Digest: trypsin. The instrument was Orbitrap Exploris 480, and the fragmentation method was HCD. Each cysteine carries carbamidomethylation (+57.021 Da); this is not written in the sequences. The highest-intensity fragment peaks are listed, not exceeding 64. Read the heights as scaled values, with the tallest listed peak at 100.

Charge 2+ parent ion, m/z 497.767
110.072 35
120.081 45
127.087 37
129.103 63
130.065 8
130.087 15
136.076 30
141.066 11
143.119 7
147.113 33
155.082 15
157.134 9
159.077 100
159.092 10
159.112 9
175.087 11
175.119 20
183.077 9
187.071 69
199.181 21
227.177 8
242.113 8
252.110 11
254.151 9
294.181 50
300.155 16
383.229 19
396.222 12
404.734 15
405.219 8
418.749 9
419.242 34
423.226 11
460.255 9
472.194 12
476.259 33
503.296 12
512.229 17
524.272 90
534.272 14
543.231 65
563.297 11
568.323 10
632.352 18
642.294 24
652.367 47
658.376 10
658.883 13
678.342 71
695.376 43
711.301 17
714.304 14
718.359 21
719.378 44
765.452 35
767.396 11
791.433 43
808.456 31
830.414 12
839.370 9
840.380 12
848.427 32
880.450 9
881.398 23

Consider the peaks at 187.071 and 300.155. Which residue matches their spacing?
A residue mass of 113.084, that of leucine or isoleucine (L/I), matches the observed gap of 113.084.

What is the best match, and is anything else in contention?
DALK[Carbamyl]TEFK
Probability: 0.90

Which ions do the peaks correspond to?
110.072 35 unknown
120.081 45 imm. F
127.087 37 unknown
129.103 63 y(1)-18
130.065 8 unknown
130.087 15 y(1)-17
136.076 30 unknown
141.066 11 unknown
143.119 7 unknown
147.113 33 y(1)
155.082 15 unknown
157.134 9 unknown
159.077 100 a(2)
159.092 10 unknown
159.112 9 unknown
175.087 11 unknown
175.119 20 unknown
183.077 9 unknown
187.071 69 b(2)
199.181 21 unknown
227.177 8 unknown
242.113 8 unknown
252.110 11 unknown
254.151 9 unknown
294.181 50 y(2)
300.155 16 b(3)
383.229 19 unknown
396.222 12 y(6)-17^2+
404.734 15 y(6)^2+
405.219 8 unknown
418.749 9 unknown
419.242 34 unknown
423.226 11 y(3)
460.255 9 unknown
472.194 12 unknown
476.259 33 unknown
503.296 12 unknown
512.229 17 unknown
524.272 90 y(4)
534.272 14 unknown
543.231 65 unknown
563.297 11 unknown
568.323 10 unknown
632.352 18 unknown
642.294 24 unknown
652.367 47 unknown
658.376 10 unknown
658.883 13 unknown
678.342 71 y(5)-17
695.376 43 y(5)
711.301 17 unknown
714.304 14 unknown
718.359 21 unknown
719.378 44 unknown
765.452 35 unknown
767.396 11 unknown
791.433 43 y(6)-17
808.456 31 y(6)
830.414 12 b(7)-18
839.370 9 unknown
840.380 12 unknown
848.427 32 unknown
880.450 9 unknown
881.398 23 unknown